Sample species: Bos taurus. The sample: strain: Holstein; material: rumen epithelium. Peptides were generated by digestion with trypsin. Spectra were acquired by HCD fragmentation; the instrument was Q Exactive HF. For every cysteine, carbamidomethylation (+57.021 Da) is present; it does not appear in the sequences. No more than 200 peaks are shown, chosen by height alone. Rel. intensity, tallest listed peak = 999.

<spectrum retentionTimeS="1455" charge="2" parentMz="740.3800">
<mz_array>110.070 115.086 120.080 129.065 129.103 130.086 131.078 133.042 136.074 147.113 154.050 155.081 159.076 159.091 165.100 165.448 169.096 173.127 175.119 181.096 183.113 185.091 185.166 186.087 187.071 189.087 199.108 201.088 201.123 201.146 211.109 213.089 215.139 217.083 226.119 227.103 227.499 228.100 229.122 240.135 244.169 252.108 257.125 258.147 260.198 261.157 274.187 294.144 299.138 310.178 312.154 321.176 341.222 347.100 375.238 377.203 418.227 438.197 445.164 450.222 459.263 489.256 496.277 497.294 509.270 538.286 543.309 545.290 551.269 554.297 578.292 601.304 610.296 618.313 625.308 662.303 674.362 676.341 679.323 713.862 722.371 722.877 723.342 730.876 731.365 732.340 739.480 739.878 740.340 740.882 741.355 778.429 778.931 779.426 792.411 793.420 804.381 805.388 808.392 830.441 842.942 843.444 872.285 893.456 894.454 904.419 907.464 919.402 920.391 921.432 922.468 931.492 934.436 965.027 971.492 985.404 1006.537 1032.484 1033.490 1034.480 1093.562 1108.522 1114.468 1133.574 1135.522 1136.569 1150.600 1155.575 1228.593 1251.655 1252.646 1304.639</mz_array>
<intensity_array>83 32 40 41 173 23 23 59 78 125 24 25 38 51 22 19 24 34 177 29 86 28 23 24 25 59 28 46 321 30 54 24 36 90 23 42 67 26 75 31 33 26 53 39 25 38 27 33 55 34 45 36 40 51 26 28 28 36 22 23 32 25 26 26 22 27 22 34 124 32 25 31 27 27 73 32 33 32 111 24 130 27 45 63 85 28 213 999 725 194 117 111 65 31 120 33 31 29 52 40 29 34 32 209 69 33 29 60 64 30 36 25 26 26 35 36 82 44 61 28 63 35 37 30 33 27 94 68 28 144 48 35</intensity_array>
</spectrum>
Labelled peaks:
m/z 147.113: y1 +K
m/z 321.176: y3 +SS
m/z 450.222: y4 +E
m/z 551.269: y5 +T
m/z 679.323: y6 +Q
m/z 792.411: y7 +L
m/z 893.456: y8 +T
m/z 1006.537: y9 +L
m/z 1093.562: y10 +S
m/z 1150.600: y11 +G
m/z 1251.655: y12 +T
m/z 229.122: b2 +EV
m/z 129.103: y1-H2O
m/z 130.086: y1-NH3
m/z 662.303: y6-NH3
m/z 538.286: y10-H2O(2+)
m/z 1133.574: y11-NH3
m/z 211.109: b2-H2O
m/z 312.154: b3-H2O
m/z 1228.593: b12-H2O
m/z 201.123: a2
m/z 731.365: precursor-H2O(2+)
m/z 240.135: int(VTG-H2O)
m/z 258.147: int(VTG)
m/z 793.420: y7 isotope
m/z 894.454: y8 isotope
Interpretation: EVTGSLTLQTESSK
Certainty: very strong, 99%
Next best: none in contention
Chemical formula: C61H106N16O26
Calculated mass: 1478.7464 Da
Precursor mass error: -0.7 ppm
Cleavages seen: 11 of 13
Protein: Serpin family B member 12 (SERPINB12, E1BDF5)
Species: Bos taurus